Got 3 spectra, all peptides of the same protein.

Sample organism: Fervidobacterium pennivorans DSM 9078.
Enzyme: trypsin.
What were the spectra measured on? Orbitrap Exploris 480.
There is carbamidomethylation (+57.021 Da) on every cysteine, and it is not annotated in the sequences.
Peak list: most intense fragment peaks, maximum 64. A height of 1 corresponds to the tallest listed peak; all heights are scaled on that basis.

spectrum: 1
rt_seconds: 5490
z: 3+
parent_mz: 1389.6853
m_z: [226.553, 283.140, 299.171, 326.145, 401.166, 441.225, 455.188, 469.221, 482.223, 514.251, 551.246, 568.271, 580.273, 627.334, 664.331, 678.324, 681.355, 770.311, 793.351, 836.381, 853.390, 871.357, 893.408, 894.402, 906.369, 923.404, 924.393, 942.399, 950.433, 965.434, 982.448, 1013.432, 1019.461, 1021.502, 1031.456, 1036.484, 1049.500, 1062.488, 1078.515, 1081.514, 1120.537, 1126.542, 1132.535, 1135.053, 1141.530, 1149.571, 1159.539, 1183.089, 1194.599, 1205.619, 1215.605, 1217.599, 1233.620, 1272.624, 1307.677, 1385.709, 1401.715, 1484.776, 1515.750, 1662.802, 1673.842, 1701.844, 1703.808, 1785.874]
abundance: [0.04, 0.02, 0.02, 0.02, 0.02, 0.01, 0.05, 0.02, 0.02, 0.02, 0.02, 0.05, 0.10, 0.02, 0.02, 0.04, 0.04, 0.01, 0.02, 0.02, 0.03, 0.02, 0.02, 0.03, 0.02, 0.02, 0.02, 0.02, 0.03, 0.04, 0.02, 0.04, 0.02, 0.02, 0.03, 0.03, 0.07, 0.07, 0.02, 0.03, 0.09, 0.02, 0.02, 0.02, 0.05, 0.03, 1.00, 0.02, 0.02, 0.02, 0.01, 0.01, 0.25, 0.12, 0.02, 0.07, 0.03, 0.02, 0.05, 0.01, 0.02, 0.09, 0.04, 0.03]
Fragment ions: 283.14 [int PAN] | 299.17 [b3] | 326.15 [int PNN] | 401.17 [int GDEV] | 455.19 [int PNNE] | 469.22 [int PANW] | 482.22 [int PPATD] | 568.27 [int PNNEL] | 580.27 [y11++] | 678.32 [y6] | 681.36 [int PNNELI] | 793.35 [y7] | 893.41 [b8] | 894.40 [y8] | 950.43 [b9] | 965.43 [y9] | 1021.50 [a10] | 1049.50 [b10] | 1062.49 [y10] | 1078.52 [b20++] | 1120.54 [b11] | 1126.54 [b21-NH3++] | 1135.05 [b21++] | 1141.53 [y11-H2O] | 1159.54 [y11] | 1183.09 [b22-NH3++] | 1205.62 [a12] | 1215.61 [b12-H2O] | 1233.62 [b12] | 1272.62 [y12] | 1385.71 [y13] | 1401.72 [b14] | 1484.78 [y14] | 1515.75 [b15] | 1673.84 [a16] | 1701.84 [b16] | 1785.87 [y17]
Likeliest peptide: GLQVNDEHGVALPANWPNNELIGDEVIIPPATDCQTAAK
ID confidence: 99%
Lower-ranked matches: none

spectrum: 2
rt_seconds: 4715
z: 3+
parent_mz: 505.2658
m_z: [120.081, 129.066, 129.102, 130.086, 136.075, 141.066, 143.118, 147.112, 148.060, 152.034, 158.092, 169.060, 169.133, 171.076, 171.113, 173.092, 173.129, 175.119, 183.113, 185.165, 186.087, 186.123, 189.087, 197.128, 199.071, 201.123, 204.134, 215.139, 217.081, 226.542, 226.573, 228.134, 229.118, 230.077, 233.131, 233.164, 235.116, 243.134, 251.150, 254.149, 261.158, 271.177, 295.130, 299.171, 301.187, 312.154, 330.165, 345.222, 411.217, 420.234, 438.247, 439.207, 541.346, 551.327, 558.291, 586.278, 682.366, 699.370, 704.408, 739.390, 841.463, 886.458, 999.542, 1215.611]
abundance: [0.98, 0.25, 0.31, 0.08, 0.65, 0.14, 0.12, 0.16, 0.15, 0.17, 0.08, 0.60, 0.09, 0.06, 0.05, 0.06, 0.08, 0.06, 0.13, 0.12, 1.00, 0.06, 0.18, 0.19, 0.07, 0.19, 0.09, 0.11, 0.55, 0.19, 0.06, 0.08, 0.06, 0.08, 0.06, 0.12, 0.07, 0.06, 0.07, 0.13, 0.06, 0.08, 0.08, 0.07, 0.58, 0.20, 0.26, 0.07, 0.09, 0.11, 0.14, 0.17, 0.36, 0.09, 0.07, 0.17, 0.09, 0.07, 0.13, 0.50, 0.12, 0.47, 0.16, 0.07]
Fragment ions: 120.08 [imm(F)] | 129.10 [y1-H2O] | 130.09 [y1-NH3] | 147.11 [y1] | 158.09 [a2] | 169.06 [b2-NH3] | 173.13 [int IS-CO] | 183.11 [int IS-H2O] | 186.09 [b2] | 186.12 [y2-H2O] | 189.09 [int SE-CO] | 199.07 [int SE-H2O] | 201.12 [int IS] | 204.13 [y2] | 215.14 [int EL-CO] | 217.08 [int SE] | 233.16 [int LF-CO] | 235.12 [int HP] | 243.13 [int EL] | 251.15 [int IH] | 261.16 [int LF] | 271.18 [a3] | 299.17 [b3] | 301.19 [y3] | 312.15 [int ISE-H2O] | 330.17 [int ISE] | 420.23 [y4-H2O] | 438.25 [y4] | 551.33 [y5] | 682.37 [y6] | 739.39 [y7] | 886.46 [y8] | 999.54 [y9] | 1215.61 [y11]
Likeliest peptide: GQISELFGMIHPGK
ID confidence: 99%
Lower-ranked matches: none

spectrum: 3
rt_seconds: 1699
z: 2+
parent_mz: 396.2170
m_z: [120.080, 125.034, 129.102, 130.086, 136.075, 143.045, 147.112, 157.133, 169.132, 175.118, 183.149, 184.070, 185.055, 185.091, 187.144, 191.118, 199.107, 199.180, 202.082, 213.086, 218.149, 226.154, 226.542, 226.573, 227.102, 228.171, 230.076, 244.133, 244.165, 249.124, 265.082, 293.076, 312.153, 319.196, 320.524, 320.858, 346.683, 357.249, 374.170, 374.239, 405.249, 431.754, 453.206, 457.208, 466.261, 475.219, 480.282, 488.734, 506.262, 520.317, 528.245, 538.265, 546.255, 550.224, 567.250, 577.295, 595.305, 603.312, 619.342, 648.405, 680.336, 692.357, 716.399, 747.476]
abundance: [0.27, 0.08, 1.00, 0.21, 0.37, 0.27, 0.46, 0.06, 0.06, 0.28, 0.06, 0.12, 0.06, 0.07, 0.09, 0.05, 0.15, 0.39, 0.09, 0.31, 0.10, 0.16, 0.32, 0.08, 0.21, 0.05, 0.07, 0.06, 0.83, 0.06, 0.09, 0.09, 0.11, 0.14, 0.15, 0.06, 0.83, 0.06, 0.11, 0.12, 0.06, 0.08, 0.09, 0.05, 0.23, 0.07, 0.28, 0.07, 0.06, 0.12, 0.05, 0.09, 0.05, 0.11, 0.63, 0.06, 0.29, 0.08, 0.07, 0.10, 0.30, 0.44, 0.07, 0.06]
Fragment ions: 120.08 [imm(F)] | 129.10 [y1-H2O] | 130.09 [y1-NH3] | 147.11 [y1] | 169.13 [a2] | 218.15 [y2] | 319.20 [y3] | 346.68 [y6++] | 374.17 [int PEF] | 466.26 [y4] | 475.22 [int PEFT] | 546.26 [int PEFTA] | 577.30 [y5-H2O] | 595.31 [y5] | 692.36 [y6]
Likeliest peptide: VPEFTAK
ID confidence: 99%
Lower-ranked matches: none

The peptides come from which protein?
Peroxiredoxin (Ferpe_1805, H9UEB5).

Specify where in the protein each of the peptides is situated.
VPEFTAK (10-16), GQISELFGMIHPGK (103-116), GLQVNDEHGVALPANWPNNELIGDEVIIPPATDCQTAAK (156-194).

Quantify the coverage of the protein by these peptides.
A total of 60 of 212 residues (28%).